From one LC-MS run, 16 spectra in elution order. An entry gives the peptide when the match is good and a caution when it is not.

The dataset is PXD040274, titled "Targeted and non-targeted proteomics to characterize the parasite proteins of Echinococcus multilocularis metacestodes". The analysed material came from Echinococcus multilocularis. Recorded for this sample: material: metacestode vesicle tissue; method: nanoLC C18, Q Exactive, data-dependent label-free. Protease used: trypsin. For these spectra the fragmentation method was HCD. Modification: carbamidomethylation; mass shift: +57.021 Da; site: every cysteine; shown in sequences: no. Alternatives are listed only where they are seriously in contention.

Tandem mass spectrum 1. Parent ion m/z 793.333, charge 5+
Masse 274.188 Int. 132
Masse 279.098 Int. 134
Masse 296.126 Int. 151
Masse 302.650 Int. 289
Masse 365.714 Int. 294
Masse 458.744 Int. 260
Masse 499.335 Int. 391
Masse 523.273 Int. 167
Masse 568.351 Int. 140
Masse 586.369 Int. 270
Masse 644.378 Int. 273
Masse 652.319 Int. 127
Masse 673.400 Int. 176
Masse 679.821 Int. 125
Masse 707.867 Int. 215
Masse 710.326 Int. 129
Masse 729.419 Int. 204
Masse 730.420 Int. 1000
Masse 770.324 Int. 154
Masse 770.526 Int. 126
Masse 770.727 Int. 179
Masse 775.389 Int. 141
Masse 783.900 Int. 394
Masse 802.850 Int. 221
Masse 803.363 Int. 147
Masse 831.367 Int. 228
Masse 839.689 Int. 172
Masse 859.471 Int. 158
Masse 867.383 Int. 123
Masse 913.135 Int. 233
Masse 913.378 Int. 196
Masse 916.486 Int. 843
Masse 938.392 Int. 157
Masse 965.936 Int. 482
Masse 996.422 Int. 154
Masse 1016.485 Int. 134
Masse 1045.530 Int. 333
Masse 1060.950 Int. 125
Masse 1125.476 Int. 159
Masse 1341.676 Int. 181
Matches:
* NPTSQESDANKTGDEHEEEEEGEDEEEGEGSSPVKR as its M+2 isotope (confidence 80%)
* N(+0.98)PTSQESDANKTGDEHEEEEEGEDEEEGEGSSPVKR as its M+1 isotope (confidence 5%)
Protein: Heterochromatin protein 1 (EmuJ_000492600, A0A068Y5V0)
Identified fragments (top candidate):
ion	m/z
b3-NH3	296.126
y7²⁺	365.714
y9²⁺	458.744
y4	499.335
y10²⁺	523.273
y5-H2O	568.351
y5	586.369
y12²⁺	652.319
y6	673.400
y7	730.420
y15²⁺	802.850
y8	859.471
y16²⁺	867.383
y9	916.486
y18²⁺	996.422
y10	1045.530
y19²⁺	1060.950
y20²⁺	1125.476

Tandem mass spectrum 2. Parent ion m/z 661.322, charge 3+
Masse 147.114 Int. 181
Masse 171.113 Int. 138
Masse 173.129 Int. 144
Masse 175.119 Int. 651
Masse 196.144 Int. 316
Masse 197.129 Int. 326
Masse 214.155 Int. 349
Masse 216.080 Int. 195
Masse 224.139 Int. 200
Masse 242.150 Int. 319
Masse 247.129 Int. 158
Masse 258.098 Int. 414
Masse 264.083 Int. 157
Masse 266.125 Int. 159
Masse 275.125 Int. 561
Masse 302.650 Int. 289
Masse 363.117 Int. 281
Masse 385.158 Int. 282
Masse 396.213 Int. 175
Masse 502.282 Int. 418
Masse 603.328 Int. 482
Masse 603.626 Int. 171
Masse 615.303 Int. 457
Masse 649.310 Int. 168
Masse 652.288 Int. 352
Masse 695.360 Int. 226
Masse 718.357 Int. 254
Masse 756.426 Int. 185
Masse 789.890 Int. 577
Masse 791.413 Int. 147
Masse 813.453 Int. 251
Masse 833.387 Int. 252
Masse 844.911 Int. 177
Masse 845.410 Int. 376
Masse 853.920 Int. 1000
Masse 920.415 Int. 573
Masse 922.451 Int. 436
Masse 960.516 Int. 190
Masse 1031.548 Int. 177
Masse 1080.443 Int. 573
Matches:
* HHQMQTQALDRELMSR as its M+1 isotope (confidence 90%)
Mods: none | Share of listed intensity explained: 37% | Protein: STE20 serine:threonine protein kinase (EmuJ_001193000, A0A068Y0R9)
Identified fragments:
ion	m/z
y1	175.119
a2	247.129
b2	275.125
y6²⁺	396.213
y15³⁺	615.303
y13²⁺	789.890
y6	791.413
y14-H2O²⁺	844.911
y14-NH3²⁺	845.410
y14²⁺	853.920
y15²⁺	922.451

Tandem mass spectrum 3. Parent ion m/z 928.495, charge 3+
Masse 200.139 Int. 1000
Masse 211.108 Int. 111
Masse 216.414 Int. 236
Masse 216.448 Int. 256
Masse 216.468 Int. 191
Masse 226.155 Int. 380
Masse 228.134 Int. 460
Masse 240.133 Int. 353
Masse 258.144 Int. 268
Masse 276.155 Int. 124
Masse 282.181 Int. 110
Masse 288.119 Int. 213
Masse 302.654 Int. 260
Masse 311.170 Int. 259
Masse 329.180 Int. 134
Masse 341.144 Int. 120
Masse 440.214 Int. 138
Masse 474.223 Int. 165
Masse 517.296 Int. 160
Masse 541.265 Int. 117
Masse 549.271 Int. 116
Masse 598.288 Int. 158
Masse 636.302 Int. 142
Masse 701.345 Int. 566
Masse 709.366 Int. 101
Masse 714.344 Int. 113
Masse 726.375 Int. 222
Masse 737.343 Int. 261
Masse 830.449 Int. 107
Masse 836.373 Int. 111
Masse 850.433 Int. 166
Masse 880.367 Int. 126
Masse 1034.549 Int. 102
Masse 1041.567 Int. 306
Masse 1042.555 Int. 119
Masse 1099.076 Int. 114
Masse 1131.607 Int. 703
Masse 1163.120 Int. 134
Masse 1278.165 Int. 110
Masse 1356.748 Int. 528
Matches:
* NLTEKDPNEKEKPKPALITSCLEK as its M+1 isotope (confidence 99%)
Mods: only the fixed ones | Share of listed intensity explained: 70% | Protein: E3 SUMO protein ligase RanBP2 (EmuJ_000906500, A0A068Y9F1)
Identified fragments:
ion	m/z
a2	200.139
b2-NH3	211.108
internal-KP	226.155
b2	228.134
y2-H2O	258.144
y2	276.155
internal-PAL	282.181
b3-H2O	311.170
b3	329.180
internal-PNE	341.144
b4-H2O	440.214
y4	549.271
y5	636.302
b6	701.345
internal-PNEKEK	726.375
y6	737.343
y7	850.433
y9	1034.549
y18²⁺	1041.567
y19²⁺	1099.076
y10	1131.607
y20²⁺	1163.120
y22²⁺	1278.165
y12	1356.748

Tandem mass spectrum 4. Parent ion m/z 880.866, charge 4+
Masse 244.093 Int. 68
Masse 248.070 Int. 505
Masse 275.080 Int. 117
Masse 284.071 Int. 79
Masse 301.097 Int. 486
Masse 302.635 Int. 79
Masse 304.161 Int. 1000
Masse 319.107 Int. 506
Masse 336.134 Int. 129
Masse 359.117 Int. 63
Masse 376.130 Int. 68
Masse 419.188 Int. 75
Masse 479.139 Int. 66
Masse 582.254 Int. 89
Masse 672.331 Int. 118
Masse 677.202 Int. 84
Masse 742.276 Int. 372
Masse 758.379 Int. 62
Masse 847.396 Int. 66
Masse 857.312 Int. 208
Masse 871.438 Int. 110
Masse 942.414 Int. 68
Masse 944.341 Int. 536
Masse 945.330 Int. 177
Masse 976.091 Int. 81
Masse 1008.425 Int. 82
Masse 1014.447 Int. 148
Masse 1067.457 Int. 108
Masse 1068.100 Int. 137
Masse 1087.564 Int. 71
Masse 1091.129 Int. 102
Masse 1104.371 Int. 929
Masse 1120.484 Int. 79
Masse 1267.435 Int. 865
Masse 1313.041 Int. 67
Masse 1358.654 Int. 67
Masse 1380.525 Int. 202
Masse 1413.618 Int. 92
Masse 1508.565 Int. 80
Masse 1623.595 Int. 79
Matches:
* CSACNTSLADRPFATKDDQLYCSDCYDER as its M+2 isotope (confidence 95%)
Mods: only the fixed ones | Share of listed intensity explained: 82% | Protein: Four and A half lim domains (A0A068Y1Z9)
Identified fragments:
ion	m/z
internal-DQ	244.093
b2	248.070
internal-CN	275.080
b3-H2O	301.097
y2	304.161
b3	319.107
internal-DDQ	359.117
internal-CNT	376.130
y3	419.188
b4	479.139
y4	582.254
b6-NH3	677.202
y5	742.276
y6	857.312
y23³⁺	942.414
y7	944.341
y24³⁺	976.091
y26³⁺	1067.457
y27³⁺	1091.129
y8	1104.371
y9	1267.435
y21²⁺	1313.041
y10	1380.525
y11	1508.565
y12	1623.595

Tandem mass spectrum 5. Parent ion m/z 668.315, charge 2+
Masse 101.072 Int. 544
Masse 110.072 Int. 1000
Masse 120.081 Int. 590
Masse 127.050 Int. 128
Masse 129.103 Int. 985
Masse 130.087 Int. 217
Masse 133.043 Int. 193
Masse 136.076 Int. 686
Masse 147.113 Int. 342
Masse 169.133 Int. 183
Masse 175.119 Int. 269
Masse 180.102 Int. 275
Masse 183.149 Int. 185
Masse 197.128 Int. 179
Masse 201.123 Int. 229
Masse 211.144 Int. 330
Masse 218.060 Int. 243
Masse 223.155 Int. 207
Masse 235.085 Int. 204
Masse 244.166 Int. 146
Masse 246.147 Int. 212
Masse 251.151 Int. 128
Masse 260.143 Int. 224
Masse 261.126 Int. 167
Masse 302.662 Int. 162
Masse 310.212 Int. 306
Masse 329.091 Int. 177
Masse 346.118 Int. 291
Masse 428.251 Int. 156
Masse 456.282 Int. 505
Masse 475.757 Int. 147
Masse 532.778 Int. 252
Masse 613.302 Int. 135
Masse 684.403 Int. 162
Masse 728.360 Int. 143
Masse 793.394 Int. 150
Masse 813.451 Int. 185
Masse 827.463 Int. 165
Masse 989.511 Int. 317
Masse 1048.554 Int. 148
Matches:
* CGQPVTWEVMK as its M+1 isotope (confidence 75%)
Identified fragments:
ion	m/z
imm Q	101.072
y1-H2O	129.103
y1-NH3	130.087
a1	133.043
y1	147.113
b2	218.060
y2-H2O	260.143
y2-NH3	261.126
b3-NH3	329.091
b3	346.118
y6	793.394
y8	989.511

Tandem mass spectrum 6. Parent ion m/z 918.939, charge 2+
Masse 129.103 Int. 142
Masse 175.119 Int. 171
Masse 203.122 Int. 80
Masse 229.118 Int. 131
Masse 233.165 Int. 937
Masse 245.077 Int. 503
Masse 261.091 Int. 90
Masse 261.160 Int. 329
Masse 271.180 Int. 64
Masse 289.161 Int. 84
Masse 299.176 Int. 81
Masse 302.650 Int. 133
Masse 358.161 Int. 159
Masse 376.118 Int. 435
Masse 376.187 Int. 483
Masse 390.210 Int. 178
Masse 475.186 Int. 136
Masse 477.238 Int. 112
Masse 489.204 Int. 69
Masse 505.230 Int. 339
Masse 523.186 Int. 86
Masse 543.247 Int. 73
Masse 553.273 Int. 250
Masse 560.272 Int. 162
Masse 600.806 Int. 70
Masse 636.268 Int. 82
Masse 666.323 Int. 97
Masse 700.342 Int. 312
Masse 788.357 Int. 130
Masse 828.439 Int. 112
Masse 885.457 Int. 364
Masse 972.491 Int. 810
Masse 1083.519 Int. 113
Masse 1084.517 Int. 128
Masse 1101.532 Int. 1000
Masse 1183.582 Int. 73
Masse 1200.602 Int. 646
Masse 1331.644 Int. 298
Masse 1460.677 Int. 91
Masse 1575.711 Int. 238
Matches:
* FIDEMVESGKFYTNR as its M+1 isotope (confidence 99%)
Mods: none | Share of listed intensity explained: 92% | Protein: Adenylyl cyclase-associated protein (EmuJ_000897100, A0A068YG57)
Identified fragments:
ion	m/z
y1	175.119
internal-ID	229.118
a2	233.165
internal-DE	245.077
internal-EM	261.091
b2	261.160
y2	289.161
internal-IDE	358.161
internal-DEM	376.118
b3	376.187
y3	390.210
internal-DEMV	475.186
a4	477.238
internal-IDEM	489.204
b4	505.230
y4	553.273
y10²⁺	600.806
b5	636.268
y11²⁺	666.323
y5	700.342
y13²⁺	788.357
y6	828.439
y7	885.457
y8	972.491
y9-H2O	1083.519
y9-H2O 13C	1084.517
y9	1101.532
y10-NH3	1183.582
y10	1200.602
y11	1331.644
y12	1460.677
y13	1575.711

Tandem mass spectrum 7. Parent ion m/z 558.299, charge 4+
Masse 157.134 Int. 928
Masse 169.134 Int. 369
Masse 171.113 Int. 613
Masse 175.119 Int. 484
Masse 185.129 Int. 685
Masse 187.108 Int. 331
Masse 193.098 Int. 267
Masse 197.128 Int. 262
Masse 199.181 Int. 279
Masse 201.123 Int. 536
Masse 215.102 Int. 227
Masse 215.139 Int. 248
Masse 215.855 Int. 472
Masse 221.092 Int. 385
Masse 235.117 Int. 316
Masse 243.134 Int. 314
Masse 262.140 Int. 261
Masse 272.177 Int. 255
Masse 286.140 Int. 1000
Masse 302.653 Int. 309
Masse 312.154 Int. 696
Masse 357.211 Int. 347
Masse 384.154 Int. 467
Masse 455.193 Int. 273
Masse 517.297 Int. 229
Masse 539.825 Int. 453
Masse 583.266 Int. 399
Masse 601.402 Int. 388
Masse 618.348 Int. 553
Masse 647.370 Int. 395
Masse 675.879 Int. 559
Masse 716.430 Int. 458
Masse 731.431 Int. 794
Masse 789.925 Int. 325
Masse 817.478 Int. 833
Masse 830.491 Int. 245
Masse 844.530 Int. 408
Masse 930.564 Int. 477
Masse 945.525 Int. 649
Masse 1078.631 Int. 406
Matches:
* YGYAPVDIASNPHKDLLSIR as its M+1 isotope (confidence 99%)
Mods: none | Share of listed intensity explained: 33% | Protein: Large ribosomal subunit protein uL15m (EmuJ_000861000, A0A068Y8A4)
Identified fragments:
ion	m/z
y1	175.119
a2	193.098
b2	221.092
internal-PVD	312.154
internal-KDL	357.211
b3	384.154
b4	455.193
y9²⁺	539.825
y5	601.402
y12²⁺	675.879
y6	716.430
y14²⁺	789.925
y7	844.530
y9	1078.631

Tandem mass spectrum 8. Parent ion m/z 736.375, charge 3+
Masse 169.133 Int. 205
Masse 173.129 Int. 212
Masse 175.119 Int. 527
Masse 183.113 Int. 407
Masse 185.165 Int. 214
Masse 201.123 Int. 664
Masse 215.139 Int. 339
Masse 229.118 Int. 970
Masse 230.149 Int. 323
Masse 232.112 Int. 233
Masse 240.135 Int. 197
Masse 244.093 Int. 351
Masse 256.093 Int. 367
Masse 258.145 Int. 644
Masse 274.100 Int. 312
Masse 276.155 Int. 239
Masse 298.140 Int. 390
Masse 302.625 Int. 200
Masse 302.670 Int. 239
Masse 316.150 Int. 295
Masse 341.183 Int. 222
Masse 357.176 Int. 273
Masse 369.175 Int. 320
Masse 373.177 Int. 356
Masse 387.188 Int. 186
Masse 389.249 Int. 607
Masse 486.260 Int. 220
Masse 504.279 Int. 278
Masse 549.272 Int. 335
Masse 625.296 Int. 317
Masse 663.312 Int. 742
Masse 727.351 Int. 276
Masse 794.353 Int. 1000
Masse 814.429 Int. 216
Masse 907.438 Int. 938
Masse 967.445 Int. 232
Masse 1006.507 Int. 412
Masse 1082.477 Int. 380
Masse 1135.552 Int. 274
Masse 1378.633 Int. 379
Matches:
* IDSAVLTKNEEVLMNCIEK as its M+1 isotope (confidence 99%)
Mods: only the fixed ones | Share of listed intensity explained: 59% | Protein: Expressed protein (EmuJ_000745900, A0A068Y5Y0)
Identified fragments:
ion	m/z
a2	201.123
internal-LT	215.139
b2	229.118
internal-TK	230.149
internal-NE	244.093
y2-H2O	258.145
y2	276.155
b3-H2O	298.140
b3	316.150
b4-H2O	369.175
b4	387.188
b5	486.260
y4	549.272
y5	663.312
y6	794.353
y7	907.438
y8	1006.507
y9	1135.552
y11	1378.633

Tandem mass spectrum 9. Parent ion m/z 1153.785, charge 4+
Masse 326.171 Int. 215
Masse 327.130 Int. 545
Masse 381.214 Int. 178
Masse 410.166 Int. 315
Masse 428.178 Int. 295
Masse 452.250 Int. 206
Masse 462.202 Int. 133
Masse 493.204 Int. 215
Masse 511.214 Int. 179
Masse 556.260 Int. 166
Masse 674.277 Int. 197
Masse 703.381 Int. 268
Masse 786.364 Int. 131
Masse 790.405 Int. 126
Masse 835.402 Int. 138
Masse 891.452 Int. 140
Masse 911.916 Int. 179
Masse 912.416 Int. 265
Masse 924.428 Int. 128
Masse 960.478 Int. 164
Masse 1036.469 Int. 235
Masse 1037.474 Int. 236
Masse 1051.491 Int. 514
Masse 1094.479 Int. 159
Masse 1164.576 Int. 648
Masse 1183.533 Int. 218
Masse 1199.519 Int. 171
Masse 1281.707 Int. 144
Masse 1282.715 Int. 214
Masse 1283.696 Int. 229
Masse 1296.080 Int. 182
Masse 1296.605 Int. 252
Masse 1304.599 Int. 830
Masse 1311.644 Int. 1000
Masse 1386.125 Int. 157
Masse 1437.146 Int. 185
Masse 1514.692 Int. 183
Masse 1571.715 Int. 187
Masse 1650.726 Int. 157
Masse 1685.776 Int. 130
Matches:
* KTISCLSTCIFPDNTTYPIDETMVHNGPPHFSNYGYAYAK as its M+2 isotope (confidence 70%)
* KTISCLSTCIFPDN(+0.98)TTYPIDETMVHNGPPHFSNYGYAYAK as its M+1 isotope (confidence 20%)
Protein: GDP-L-fucose synthase (EmuJ_000476900, A0A068Y5G1)
Identified fragments (top candidate):
ion	m/z
internal-PID	326.171
internal-PDN	327.130
y3	381.214
internal-PDNT	428.178
y4	452.250
internal-TISC	462.202
internal-PIDET	556.260
b6	703.381
y14²⁺	786.364
b7	790.405
y7	835.402
b8	891.452
y16²⁺	911.916
y16²⁺ 13C	912.416
y24³⁺	924.428
y9	1036.469
y9 13C	1037.474
b9	1051.491
b10	1164.576
y10	1183.533
y21²⁺	1199.519
y23-NH3²⁺	1296.080
y23²⁺	1304.599
b11	1311.644
y24²⁺	1386.125
y13	1514.692
y14	1571.715
y15	1685.776

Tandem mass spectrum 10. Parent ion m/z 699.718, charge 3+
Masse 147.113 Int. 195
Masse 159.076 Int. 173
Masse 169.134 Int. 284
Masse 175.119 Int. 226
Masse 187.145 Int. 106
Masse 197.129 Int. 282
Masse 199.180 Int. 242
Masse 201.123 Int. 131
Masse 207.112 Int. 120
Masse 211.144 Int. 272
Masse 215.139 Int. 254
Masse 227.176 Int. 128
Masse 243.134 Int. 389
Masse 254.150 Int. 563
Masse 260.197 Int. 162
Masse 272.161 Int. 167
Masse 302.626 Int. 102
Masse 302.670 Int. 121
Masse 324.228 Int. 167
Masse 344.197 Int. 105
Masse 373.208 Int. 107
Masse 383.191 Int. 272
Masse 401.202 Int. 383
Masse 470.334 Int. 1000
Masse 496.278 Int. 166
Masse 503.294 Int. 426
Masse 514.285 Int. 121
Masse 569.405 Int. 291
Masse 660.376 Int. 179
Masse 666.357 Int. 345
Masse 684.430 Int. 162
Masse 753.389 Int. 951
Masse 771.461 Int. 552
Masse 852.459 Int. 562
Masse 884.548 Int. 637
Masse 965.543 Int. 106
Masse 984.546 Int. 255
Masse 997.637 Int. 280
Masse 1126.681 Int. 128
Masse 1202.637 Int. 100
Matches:
* FKDGVIIAADTLVSYGSLAR as its M+1 isotope (confidence 90%)
Mods: none | Share of listed intensity explained: 35% | Protein: Proteasome subunit beta (EmuJ_001150600, A0A068YKA8)
Identified fragments:
ion	m/z
y1	175.119
internal-SLA-H2O	254.150
internal-SLA	272.161
internal-ADTL	401.202
y5	503.294
b6	660.376
y6	666.357
y7	753.389
y8	852.459
y9	965.543

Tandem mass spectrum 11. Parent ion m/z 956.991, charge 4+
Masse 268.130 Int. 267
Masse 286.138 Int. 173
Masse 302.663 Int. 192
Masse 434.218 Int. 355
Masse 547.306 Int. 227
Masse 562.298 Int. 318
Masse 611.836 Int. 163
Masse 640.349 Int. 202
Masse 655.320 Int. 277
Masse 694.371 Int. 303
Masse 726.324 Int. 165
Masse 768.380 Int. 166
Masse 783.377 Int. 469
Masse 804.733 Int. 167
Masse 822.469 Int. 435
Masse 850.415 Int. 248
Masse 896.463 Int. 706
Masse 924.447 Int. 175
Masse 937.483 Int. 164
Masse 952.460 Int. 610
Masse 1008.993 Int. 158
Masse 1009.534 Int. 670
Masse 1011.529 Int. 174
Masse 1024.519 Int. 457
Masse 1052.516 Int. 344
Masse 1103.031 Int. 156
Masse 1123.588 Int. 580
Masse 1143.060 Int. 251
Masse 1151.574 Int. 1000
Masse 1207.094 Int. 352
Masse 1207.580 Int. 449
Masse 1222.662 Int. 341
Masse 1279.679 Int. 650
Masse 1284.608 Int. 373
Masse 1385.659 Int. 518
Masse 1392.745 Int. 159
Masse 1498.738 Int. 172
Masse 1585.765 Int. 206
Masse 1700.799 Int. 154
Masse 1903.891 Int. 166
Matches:
* FQEHLQLLNVGIQPTSIGFNSLTMESDKFICVR as its M+3 isotope (confidence 98%)
Mods: only the fixed ones | Share of listed intensity explained: 87% | Protein: Clathrin heavy chain (EmuJ_000122200, A0A087VZ25)
Identified fragments:
ion	m/z
internal-PTS-H2O	268.130
internal-PTS	286.138
y3	434.218
y4	547.306
b9²⁺	562.298
b10²⁺	611.836
b11²⁺	640.349
b5	655.320
y5	694.371
b6	783.377
y6	822.469
y14²⁺	850.415
b7	896.463
y7	937.483
y16²⁺	952.460
y17²⁺	1008.993
b8	1009.534
y8	1024.519
y18²⁺	1052.516
y19²⁺	1103.031
b9	1123.588
y20-NH3²⁺	1143.060
y20²⁺	1151.574
y21-NH3²⁺	1207.094
b10	1222.662
b11	1279.679
y10	1284.608
y11	1385.659
b12	1392.745
y12	1498.738
y13	1585.765
y16	1903.891

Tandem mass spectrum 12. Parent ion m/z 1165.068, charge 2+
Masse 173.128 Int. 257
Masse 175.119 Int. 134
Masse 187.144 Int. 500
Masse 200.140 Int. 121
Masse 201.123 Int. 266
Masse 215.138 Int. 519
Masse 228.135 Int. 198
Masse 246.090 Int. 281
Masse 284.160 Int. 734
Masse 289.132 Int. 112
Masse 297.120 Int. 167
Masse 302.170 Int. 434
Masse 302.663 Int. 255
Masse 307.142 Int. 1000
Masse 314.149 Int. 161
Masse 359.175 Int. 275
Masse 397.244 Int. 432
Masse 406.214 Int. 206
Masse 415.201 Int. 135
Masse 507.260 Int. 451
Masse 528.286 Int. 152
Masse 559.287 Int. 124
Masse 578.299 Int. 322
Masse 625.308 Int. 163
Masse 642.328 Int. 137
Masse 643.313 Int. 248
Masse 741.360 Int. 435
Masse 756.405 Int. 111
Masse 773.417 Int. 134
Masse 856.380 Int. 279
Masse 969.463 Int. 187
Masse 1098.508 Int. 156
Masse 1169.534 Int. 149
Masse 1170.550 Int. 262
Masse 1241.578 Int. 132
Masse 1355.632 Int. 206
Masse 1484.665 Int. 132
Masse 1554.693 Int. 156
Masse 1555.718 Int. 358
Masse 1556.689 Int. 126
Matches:
* TLSLMNIAENAAELDYATVCK as its M+2 isotope (confidence 85%)
* TLSLMNIAEN(+0.98)AAELDYATVCK as its M+1 isotope (confidence 10%)
Mods: only the fixed ones | Share of listed intensity explained: 78% | Protein: Dendritic cell protein (EmuJ_000914900, A0A068YAH5)
Identified fragments (top candidate):
ion	m/z
internal-LS-CO	173.128
a2	187.144
internal-NI-CO	200.140
internal-LS	201.123
b2	215.138
internal-NI	228.135
internal-MN	246.090
b3-H2O	284.160
y2-H2O	289.132
b3	302.170
y2	307.142
internal-LMN	359.175
b4-H2O	397.244
y3	406.214
y4	507.260
b5-H2O	528.286
y5	578.299
b6-H2O	642.328
b6-NH3	643.313
y6	741.360
b7-NH3	756.405
b7	773.417
y7	856.380
y8	969.463
y9	1098.508
y10	1169.534
y14	1554.693

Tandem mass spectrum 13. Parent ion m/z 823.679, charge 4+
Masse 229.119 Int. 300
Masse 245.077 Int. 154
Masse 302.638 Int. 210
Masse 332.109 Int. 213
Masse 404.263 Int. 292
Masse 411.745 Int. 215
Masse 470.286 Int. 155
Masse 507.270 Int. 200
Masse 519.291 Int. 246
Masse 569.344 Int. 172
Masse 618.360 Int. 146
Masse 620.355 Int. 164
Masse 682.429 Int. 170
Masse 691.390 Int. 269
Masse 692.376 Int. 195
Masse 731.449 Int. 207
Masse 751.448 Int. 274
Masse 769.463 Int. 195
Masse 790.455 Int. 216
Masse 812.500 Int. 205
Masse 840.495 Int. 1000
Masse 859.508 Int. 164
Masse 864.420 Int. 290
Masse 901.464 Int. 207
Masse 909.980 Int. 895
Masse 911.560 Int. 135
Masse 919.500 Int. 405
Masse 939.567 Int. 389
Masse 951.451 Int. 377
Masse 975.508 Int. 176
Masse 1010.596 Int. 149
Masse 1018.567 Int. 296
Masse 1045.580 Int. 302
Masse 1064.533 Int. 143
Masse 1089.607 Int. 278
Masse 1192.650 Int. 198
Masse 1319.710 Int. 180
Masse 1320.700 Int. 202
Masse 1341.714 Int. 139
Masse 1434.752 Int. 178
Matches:
* DRLALLSAVASDEMPSSLNQFWQLVDKTR as its M+1 isotope (confidence 99%)
Mods: none | Share of listed intensity explained: 64% | Protein: Vesicle associated membrane protein vamp (EmuJ_001122200, A0A068YJK7)
Identified fragments:
ion	m/z
internal-DE	245.077
internal-SDE	332.109
y3	404.263
b8-H2O²⁺	411.745
b9²⁺	470.286
y4	519.291
b5	569.344
y5	618.360
b6	682.429
y6	731.449
b7-H2O	751.448
b7	769.463
a8	812.500
b8	840.495
y7	859.508
y15-NH3²⁺	901.464
y15²⁺	909.980
b9	939.567
y16²⁺	975.508
b10	1010.596
y8	1045.580
y9	1192.650
y10	1320.700
b13	1341.714
y11	1434.752

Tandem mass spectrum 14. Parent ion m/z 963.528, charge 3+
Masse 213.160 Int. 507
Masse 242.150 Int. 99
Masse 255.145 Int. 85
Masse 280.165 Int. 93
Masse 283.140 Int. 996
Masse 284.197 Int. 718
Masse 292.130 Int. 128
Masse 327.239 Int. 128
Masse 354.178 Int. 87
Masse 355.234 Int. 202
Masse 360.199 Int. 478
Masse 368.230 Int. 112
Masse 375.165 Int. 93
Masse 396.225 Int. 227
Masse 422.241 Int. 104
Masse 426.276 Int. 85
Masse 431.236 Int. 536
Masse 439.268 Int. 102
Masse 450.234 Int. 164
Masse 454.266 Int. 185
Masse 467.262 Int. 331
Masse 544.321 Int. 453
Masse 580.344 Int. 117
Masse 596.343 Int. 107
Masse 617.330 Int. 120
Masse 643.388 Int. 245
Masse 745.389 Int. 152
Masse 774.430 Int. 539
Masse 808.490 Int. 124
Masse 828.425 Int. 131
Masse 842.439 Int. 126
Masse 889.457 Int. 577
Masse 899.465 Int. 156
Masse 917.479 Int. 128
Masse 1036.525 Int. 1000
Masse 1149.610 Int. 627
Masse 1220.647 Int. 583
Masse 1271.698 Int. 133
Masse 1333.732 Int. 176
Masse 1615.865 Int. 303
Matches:
* VIAAPSLGVYQTAPGQLAIFDMVLAGQR as its M+2 isotope (confidence 99%)
Mods: none | Share of listed intensity explained: 85% | Protein: Lethal2 giant larvae protein 2 (EmuJ_000060600, A0A087VX44)
Identified fragments:
ion	m/z
b2	213.160
internal-QL	242.150
internal-PGQ	283.140
b3	284.197
internal-YQ	292.130
a4	327.239
internal-APGQ	354.178
b4	355.234
y3	360.199
internal-PGQL	396.225
y4	431.236
internal-PSLGV	454.266
internal-PGQLA	467.262
y5	544.321
internal-PGQLAI	580.344
internal-PSLGVY	617.330
y6	643.388
y7	774.430
b9	808.490
y8	889.457
y9	1036.525
y10	1149.610
y11	1220.647
b13	1271.698
y12	1333.732
y15	1615.865

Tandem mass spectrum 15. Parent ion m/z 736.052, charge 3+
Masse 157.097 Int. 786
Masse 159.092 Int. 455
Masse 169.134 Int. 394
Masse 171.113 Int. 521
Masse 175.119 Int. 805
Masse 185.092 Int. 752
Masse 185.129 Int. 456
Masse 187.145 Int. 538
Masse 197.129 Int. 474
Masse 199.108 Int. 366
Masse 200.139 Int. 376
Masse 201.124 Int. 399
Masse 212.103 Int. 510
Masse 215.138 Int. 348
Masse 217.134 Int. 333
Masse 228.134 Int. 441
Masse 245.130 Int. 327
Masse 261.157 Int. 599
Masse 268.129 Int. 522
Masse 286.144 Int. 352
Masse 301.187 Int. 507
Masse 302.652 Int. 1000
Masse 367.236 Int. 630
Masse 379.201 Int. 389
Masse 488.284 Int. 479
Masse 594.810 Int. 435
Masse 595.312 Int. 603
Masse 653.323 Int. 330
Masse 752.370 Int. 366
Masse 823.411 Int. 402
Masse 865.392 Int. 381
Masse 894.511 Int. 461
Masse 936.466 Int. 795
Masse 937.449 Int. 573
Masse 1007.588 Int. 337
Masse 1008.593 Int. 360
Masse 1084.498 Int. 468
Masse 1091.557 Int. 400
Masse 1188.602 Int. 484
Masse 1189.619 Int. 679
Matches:
* VLM(+15.99)ASPGMVLPPFLMDALER as its M+3 isotope (confidence 35%)
* VLMASPGM(+15.99)VLPPFLMDALER as its M+3 isotope (confidence 25%)
Identified fragments (top candidate):
ion	m/z
y1	175.119
b4-CH4SO	367.236
y4	488.284
y10²⁺	594.810
y10²⁺ 13C	595.312
y9	1091.557
y10	1188.602

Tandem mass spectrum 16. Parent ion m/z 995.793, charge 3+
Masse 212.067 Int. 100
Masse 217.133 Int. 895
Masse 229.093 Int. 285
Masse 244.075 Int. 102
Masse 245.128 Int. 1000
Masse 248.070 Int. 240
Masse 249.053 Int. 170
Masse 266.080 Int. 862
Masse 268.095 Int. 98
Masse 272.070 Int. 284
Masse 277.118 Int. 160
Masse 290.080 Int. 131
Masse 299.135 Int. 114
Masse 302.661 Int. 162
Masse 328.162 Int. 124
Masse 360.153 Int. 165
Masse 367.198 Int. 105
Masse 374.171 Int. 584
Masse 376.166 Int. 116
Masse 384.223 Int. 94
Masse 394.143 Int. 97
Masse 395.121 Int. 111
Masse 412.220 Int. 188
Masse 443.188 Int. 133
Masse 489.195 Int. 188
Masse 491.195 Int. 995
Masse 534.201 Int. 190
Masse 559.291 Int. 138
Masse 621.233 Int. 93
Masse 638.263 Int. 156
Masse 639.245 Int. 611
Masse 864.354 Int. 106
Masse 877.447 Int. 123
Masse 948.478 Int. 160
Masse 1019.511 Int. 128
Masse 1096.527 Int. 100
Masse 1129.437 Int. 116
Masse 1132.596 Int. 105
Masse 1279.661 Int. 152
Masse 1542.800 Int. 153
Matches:
* AGTSLFLADLTHPELAAFPFMDPFECS as its M+1 isotope (confidence 60%)
Identified fragments:
ion	m/z
y2-H2O	248.070
y2	266.080
b4-H2O	299.135
internal-DPF	360.153
internal-PFE	374.171
internal-PFM	376.166
internal-FMD	394.143
y3	395.121
b5-H2O	412.220
internal-DPFE	489.195
internal-PFMD	491.195
internal-PFEC	534.201
b6-H2O	559.291
y5-H2O	621.233
y5	639.245
y9	1129.437